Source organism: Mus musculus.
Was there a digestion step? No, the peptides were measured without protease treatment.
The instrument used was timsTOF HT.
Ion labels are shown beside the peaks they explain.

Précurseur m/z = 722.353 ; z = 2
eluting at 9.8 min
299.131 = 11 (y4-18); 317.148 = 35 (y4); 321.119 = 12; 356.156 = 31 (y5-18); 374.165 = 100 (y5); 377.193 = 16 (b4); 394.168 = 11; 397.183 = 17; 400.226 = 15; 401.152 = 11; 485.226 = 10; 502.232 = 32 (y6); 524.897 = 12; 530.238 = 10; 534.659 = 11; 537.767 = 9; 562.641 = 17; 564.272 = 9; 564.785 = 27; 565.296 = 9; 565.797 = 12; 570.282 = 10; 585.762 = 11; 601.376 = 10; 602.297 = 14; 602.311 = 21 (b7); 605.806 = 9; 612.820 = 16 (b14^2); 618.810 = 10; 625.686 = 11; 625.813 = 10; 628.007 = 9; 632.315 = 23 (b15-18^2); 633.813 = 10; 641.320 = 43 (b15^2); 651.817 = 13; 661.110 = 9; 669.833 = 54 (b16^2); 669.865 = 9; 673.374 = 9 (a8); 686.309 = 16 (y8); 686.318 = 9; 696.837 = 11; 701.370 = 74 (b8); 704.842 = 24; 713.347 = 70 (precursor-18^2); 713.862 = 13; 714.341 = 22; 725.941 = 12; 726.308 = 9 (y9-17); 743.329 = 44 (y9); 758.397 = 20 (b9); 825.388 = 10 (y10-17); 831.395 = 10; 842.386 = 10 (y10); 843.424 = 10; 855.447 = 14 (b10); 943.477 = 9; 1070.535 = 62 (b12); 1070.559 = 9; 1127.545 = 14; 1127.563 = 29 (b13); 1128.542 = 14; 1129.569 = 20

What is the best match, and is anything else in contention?
AAPHPGAVGPSQGPGGS, 99%

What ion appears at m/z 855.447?
mz=855.447; ion=b10; description=the first 10 residues (AAPHPGAVGP), charge 1+

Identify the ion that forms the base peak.
That's y5 at m/z 374.165, in other words the last 5 residues (GPGGS), charge 1+.

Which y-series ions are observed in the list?
y4, y5, y6, y8, y9 and y10.

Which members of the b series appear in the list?
b4, b7, b8, b9, b10, b12, b13, b14, b15 and b16.